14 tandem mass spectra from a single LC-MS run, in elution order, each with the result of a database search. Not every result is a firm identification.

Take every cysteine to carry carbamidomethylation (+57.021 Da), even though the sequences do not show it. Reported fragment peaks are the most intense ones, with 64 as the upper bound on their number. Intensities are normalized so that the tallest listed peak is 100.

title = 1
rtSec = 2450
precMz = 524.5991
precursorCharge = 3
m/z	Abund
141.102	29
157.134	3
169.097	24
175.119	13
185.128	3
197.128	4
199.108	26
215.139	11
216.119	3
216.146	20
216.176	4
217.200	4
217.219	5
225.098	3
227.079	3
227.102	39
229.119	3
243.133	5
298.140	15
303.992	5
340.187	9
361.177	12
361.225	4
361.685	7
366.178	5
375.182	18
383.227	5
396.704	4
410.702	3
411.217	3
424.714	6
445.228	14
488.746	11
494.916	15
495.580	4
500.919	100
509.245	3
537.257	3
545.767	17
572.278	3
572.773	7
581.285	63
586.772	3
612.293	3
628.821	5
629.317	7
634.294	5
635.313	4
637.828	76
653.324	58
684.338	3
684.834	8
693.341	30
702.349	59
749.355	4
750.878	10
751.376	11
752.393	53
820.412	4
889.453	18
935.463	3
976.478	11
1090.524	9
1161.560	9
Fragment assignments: 141.102: a2, 157.134: IA-CO internal, 169.097: b2, 175.119: y1, 185.128: IA internal, 199.108: PE-CO internal, 215.139: EI-CO internal, 225.098: SH internal, 227.102: PE internal, 229.119: VE internal, 243.133: EI internal, 298.140: b3, 340.187: PEI internal, 366.178: HVE internal, 410.702: b8++, 445.228: y7++, 488.746: y8++, 500.919: y13+++, 537.257: y9-NH3++, 545.767: y9++, 572.278: y10-H2O++, 572.773: y10-NH3++, 581.285: y10++, 628.821: y11-H2O++, 629.317: y11-NH3++, 635.313: y5-H2O, 637.828: y11++, 653.324: y5, 693.341: y12-H2O++, 702.349: y12++, 750.878: y13++, 751.376: y13++ M+1, 752.393: y6, 889.453: y7, 976.478: y8, 1090.524: y9, 1161.560: y10
Peptide call: APEIANSHVEYSVR [near certain]
Monoisotopic mass: 1570.7740 Da | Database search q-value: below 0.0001

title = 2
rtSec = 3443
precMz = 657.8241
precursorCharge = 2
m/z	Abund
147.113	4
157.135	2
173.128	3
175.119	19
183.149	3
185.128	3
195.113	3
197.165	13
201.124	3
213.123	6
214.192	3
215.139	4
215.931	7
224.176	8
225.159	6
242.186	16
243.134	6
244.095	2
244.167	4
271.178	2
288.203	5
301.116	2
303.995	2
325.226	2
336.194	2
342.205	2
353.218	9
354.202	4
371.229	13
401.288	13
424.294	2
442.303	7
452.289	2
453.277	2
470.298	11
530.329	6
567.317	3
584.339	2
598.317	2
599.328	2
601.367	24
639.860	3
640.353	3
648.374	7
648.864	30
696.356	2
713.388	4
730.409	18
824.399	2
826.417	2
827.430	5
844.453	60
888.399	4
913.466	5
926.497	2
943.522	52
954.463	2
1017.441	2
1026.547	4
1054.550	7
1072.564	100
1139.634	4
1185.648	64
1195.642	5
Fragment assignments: 147.113: y1, 157.135: a2, 185.128: b2, 201.124: y2-NH3, 824.399: y8-CH4SO, 888.399: y8, 1017.441: y9
Peptide call: LALETAM[Oxidation]MYGAK [toss-up] or LALETAMM[Oxidation]YGAK [toss-up]
The doubt is over which residue is modified.
Probably mixed in: KLEVNEAELLR [z=2] - 175.119: y1, 242.186: b2, 288.203: y2, 371.229: b3, 401.288: y3, 470.298: b4, 530.329: y4, 584.339: b5, 601.367: y5, 713.388: b6, 730.409: y6, 844.453: y7, 913.466: b8, 943.522: y8, 1026.547: b9, 1072.564: y9, 1139.634: b10, 1185.648: y10

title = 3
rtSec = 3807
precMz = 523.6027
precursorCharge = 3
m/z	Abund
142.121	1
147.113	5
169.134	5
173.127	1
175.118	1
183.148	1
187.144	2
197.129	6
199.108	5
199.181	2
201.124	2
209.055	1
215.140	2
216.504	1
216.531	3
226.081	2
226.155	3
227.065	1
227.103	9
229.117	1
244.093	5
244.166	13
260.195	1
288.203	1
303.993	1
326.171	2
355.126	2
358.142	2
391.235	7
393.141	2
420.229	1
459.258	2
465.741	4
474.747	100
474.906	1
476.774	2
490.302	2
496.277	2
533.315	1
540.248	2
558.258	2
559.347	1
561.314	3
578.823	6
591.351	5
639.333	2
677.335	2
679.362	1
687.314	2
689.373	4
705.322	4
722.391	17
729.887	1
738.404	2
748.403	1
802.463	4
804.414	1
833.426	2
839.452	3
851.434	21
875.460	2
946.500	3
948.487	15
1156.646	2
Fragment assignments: 147.113: y1, 226.081: b2-H2O, 227.065: b2-NH3, 244.093: b2, 355.126: b3-H2O, 420.229: y7++, 476.774: y8++, 533.315: y9++, 639.333: y5, 738.404: y6, 839.452: y7
Peptide call: ENEMLITVAHFHK [very likely]
Monoisotopic mass: 1567.7817 Da | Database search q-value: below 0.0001
Probably mixed in: VPEMTVFPK [z=2] - 197.129: b2, 244.166: y2, 326.171: b3, 391.235: y3, 490.302: y4, 558.258: b5, 591.351: y5, 722.391: y6, 851.434: y7, 948.487: y8

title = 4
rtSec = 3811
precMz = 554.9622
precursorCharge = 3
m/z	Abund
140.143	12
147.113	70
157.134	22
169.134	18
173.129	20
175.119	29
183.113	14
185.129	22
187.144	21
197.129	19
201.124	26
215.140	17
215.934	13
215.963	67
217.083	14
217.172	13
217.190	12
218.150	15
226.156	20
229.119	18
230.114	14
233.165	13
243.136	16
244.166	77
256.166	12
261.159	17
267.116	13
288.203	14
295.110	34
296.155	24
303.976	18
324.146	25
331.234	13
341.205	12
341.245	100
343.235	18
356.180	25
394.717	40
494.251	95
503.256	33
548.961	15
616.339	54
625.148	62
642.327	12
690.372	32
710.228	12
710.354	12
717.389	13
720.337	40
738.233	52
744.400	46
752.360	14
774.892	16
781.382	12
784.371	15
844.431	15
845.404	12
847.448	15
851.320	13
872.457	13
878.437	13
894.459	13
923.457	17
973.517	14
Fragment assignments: 175.119: y1, 296.155: b5++, 324.146: b2, 494.251: b4, 503.256: y4, 548.961: p-H2O+++, 616.339: y5, 690.372: b6, 744.400: y6, 872.457: y7, 973.517: y8
Peptide call: HWAVPVTQQLNVDR [near certain]
Monoisotopic mass: 1661.8638 Da | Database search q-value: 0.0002

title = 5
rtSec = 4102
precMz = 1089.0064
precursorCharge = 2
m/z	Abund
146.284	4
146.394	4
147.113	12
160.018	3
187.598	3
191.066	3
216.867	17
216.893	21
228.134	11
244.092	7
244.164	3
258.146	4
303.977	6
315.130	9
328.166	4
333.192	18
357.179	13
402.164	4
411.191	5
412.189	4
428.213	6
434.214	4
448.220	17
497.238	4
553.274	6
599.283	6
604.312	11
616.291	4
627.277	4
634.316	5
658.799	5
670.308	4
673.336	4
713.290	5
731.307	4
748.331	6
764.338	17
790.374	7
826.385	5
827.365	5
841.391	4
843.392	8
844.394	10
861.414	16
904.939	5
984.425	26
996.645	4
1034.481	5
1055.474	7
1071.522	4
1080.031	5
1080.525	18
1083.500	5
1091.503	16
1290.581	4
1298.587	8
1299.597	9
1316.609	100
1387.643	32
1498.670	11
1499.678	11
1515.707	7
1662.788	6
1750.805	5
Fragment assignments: 147.113: y1, 228.134: b2, 244.092: NE internal, 315.130: NEA internal, 333.192: y2, 357.179: b3, 402.164: NEAS internal, 411.191: b4-NH3, 428.213: b4, 448.220: y3, 497.238: b5-H2O, 553.274: PQGGNV internal, 604.312: y5, 658.799: y12++, 764.338: y6, 790.374: b7, 843.392: b8-H2O, 844.394: b8-NH3, 861.414: b8, 1034.481: y9, 1091.503: y10, 1298.587: y12-H2O, 1299.597: y12-NH3, 1316.609: y12, 1387.643: y13, 1498.670: y14-NH3, 1499.678: y14-NH3 M+1, 1515.707: y14, 1662.788: y15
Peptide call: LNEASFQAPQGGNVCGVDWK [near certain]
Monoisotopic mass: 2176.0008 Da | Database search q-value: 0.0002

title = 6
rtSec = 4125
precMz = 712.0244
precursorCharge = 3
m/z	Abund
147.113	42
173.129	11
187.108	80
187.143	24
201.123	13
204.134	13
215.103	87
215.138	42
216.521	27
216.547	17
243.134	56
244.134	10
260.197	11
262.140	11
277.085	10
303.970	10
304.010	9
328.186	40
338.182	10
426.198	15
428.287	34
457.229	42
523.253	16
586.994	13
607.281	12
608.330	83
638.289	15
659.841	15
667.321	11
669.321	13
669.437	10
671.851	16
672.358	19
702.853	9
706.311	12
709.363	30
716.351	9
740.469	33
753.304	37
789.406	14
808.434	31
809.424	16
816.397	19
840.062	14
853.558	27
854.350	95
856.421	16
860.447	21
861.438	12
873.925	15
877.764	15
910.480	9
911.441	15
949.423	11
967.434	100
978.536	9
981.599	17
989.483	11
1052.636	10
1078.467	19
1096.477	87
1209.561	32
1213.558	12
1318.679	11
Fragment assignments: 147.113: y1, 187.108: y2-NH3, 204.134: y2, 457.229: b7++, 607.281: b10++, 659.841: y12++, 669.321: b5, 709.363: y6, 808.434: y7, 816.397: b6, 978.536: y9, 1213.558: b10, 1318.679: y12
Peptide call: KYDYVFPENGLVAYRDGK [near certain]
Monoisotopic mass: 2133.0531 Da | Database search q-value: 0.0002

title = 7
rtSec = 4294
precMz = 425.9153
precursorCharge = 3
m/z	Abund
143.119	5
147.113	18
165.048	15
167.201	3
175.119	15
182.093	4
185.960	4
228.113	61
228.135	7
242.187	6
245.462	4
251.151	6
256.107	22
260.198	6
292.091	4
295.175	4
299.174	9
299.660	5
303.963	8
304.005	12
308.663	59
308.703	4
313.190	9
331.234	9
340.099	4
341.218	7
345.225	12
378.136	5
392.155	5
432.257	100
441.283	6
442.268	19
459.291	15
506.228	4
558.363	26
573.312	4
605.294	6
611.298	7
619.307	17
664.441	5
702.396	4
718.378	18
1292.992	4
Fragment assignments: 147.113: y1, 242.187: b2, 260.198: y2, 299.174: VQA internal, 313.190: QAI internal, 331.234: y3, 441.283: y4-H2O, 442.268: y4-NH3, 459.291: y4, 506.228: KFDD internal, 558.363: y5, 573.312: y10-NH3++, 619.307: b5, 718.378: b6
Peptide call: IKFDDVVQAIK [near certain]
Monoisotopic mass: 1274.7234 Da | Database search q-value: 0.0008

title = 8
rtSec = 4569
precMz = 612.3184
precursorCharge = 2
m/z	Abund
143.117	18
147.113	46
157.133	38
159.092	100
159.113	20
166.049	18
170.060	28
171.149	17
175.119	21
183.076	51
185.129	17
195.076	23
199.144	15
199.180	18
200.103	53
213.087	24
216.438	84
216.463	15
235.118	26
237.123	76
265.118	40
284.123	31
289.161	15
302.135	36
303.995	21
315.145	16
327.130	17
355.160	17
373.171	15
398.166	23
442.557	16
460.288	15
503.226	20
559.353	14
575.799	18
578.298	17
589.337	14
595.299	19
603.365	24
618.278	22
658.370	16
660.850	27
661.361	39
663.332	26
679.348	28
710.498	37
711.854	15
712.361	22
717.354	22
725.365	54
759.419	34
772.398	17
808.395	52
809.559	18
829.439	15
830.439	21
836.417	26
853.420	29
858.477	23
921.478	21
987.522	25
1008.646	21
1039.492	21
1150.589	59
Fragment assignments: 147.113: y1, 157.133: a2, 159.092: Imm-W, 185.129: b2, 578.298: y5, 725.365: y6, 853.420: y7, 1039.492: y8
Peptide call: ALWQFNGM[Oxidation]IK [near certain]
Monoisotopic mass: 1222.6169 Da | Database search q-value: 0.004
Probably mixed in: AQESVGIYEVTHQFVK [z=3] - 200.103: b2, 658.370: y5, 759.419: y6, 858.477: y7, 987.522: y8, 1150.589: y9

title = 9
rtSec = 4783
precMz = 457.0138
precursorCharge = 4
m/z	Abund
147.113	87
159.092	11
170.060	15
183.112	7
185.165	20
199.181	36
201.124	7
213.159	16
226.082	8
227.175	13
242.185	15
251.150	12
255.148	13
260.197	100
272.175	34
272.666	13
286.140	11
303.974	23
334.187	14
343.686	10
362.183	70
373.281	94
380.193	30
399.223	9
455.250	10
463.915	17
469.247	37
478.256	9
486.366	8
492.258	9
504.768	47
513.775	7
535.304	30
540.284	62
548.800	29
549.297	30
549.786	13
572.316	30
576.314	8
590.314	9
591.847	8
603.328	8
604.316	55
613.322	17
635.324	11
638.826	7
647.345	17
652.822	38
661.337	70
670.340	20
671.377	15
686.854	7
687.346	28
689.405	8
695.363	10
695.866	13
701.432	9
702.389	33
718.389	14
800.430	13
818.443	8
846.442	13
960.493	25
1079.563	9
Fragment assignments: 147.113: y1, 199.181: II-CO internal, 227.175: II internal, 242.185: y2-H2O, 251.150: LH internal, 260.197: y2, 362.183: b3-H2O, 373.281: y3, 380.193: b3, 469.247: b8-H2O++, 478.256: b8++, 486.366: y4, 504.768: b9-H2O++, 513.775: b9++, 540.284: b10-H2O++, 549.297: b10++, 572.316: b5-H2O, 576.314: PLDLH internal, 604.316: b11-H2O++, 613.322: b11++, 661.337: b12-H2O++, 670.340: b12++, 687.346: b6-H2O, 800.430: b7-H2O, 818.443: b7, 1079.563: b10-H2O
Peptide call: ELHPLDLHAAQNIILK [near certain]
Monoisotopic mass: 1824.0258 Da | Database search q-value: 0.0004

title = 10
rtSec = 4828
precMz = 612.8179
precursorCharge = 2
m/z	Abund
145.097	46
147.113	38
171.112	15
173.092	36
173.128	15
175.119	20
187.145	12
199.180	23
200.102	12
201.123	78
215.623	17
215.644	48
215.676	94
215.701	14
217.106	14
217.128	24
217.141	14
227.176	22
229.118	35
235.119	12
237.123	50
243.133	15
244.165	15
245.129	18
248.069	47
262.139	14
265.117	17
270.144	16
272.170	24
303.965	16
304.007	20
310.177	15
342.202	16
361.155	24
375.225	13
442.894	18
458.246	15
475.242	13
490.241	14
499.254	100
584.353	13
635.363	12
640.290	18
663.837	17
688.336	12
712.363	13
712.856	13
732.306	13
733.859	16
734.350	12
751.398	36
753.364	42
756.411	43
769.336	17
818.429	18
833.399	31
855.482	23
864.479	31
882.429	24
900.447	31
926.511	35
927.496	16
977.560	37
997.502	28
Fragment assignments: 147.113: y1, 248.069: b2, 262.139: y2, 361.155: b3, 751.398: y6, 864.479: y7, 977.560: y8
Peptide call: SCLLLQFTDK [very likely]
Monoisotopic mass: 1223.6220 Da | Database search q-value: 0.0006

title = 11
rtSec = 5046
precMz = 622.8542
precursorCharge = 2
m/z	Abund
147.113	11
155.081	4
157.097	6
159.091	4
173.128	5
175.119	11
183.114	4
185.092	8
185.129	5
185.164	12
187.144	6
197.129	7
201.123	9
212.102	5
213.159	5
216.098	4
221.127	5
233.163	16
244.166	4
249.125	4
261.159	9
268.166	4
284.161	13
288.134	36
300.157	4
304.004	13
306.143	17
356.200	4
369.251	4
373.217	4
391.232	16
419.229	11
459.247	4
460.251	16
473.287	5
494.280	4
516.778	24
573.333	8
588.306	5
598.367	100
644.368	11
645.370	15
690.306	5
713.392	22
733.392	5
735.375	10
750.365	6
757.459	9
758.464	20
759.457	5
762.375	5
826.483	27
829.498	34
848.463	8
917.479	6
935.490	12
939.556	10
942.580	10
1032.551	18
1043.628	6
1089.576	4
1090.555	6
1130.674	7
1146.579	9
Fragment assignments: 175.119: y1, 185.164: a2, 213.159: b2, 459.247: y8-H2O++, 473.287: y4, 516.778: y9++, 588.306: y5, 735.375: y6, 848.463: y7, 917.479: y8-H2O, 935.490: y8, 1032.551: y9
Peptide call: VIPSIFDAVQR [near certain]
Monoisotopic mass: 1243.6925 Da | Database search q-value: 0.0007
Probably mixed in: LSTIALALGVER [z=2] - 201.123: b2, 460.251: y4, 573.333: y5, 644.368: y6, 757.459: y7

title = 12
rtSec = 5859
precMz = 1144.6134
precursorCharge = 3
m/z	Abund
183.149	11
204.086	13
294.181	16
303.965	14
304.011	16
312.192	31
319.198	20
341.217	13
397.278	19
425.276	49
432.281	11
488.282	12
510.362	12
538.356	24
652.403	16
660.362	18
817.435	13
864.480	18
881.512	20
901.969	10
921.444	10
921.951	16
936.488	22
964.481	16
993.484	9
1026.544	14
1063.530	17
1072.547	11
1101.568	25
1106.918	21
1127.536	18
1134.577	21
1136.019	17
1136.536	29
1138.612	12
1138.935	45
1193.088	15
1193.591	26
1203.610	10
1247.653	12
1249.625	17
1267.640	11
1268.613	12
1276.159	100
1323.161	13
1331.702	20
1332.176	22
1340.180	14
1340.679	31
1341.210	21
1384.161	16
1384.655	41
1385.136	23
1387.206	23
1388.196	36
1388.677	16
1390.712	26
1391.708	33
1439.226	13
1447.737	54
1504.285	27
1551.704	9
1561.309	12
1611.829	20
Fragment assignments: 183.149: a2, 294.181: b3-H2O, 312.192: b3, 341.217: LLN internal, 397.278: a4, 425.276: b4, 488.282: y5, 510.362: a5, 538.356: b5, 652.403: b6, 660.362: y12++, 864.480: b8-NH3, 881.512: b8, 993.484: y18++, 1026.544: y10, 1106.918: y30+++, 1138.612: p-H2O+++, 1138.935: p-NH3+++, 1267.640: y23-NH3++, 1276.159: y23++, 1340.180: y24++, 1340.679: y24++ M+1, 1390.712: y25++, 1439.226: y26-NH3++, 1447.737: y26++, 1504.285: y27++
Peptide call: IPTLLNTQPLLELDYTATDRHPQALEAAQAK [very likely]
Monoisotopic mass: 3430.8096 Da | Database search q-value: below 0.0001

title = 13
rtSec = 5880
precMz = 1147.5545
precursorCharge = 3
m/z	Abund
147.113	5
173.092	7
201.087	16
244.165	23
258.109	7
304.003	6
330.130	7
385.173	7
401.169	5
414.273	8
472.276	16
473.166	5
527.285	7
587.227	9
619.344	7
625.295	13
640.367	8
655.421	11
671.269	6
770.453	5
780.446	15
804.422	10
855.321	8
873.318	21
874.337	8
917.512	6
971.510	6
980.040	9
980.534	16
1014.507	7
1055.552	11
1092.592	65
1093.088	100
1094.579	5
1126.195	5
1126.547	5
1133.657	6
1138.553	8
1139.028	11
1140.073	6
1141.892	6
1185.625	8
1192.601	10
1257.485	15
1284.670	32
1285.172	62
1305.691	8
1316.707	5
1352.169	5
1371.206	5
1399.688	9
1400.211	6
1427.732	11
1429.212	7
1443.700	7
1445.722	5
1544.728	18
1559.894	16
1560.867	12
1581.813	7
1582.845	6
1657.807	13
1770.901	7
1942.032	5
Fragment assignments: 147.113: y1, 173.092: a2, 201.087: b2, 244.165: y2, 258.109: EAG internal, 330.130: b3, 385.173: PTGE internal, 401.169: b4, 414.273: y4, 587.227: b6, 655.421: y6, 770.453: y7, 780.446: y14++, 855.321: b10-H2O, 873.318: b10, 971.510: y19-NH3++, 980.040: y19++, 980.534: y19++ M+1, 1092.592: y22++, 1093.088: y22++ M+1, 1133.657: y10, 1141.892: p-NH3+++, 1185.625: y24++, 1257.485: b14, 1284.670: y26++, 1285.172: y26++ M+1, 1427.732: y30++, 1559.894: y14, 1942.032: y19-NH3
Peptide call: AEEAGEGGGDPTGEPGAGGGVEPSLEHLLDIQGLPK [very likely]
Monoisotopic mass: 3439.6379 Da | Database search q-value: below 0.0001

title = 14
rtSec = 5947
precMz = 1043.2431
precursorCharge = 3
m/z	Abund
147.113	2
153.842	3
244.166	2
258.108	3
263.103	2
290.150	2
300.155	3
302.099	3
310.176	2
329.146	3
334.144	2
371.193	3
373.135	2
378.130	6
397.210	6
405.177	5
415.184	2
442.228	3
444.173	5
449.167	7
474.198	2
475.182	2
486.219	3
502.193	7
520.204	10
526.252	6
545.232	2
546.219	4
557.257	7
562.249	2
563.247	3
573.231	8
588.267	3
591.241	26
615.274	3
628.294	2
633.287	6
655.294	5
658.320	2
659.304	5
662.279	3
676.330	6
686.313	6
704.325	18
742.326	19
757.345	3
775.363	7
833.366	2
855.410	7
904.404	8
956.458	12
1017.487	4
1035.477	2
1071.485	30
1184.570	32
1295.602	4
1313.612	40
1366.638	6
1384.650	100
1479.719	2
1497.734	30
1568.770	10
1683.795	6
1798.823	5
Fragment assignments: 147.113: y1, 244.166: y2
Peptide call: SLQELLSTHLLSPWGAEVKVEPVEAVAPK [toss-up]

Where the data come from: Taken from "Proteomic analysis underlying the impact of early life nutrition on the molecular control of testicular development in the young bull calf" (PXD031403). The biological material was derived from Bos taurus. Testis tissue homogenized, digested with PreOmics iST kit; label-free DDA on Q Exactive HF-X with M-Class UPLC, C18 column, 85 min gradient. Sample conditions: material: testes parenchyma. The enzyme used for digestion was trypsin. Fragmented using HCD.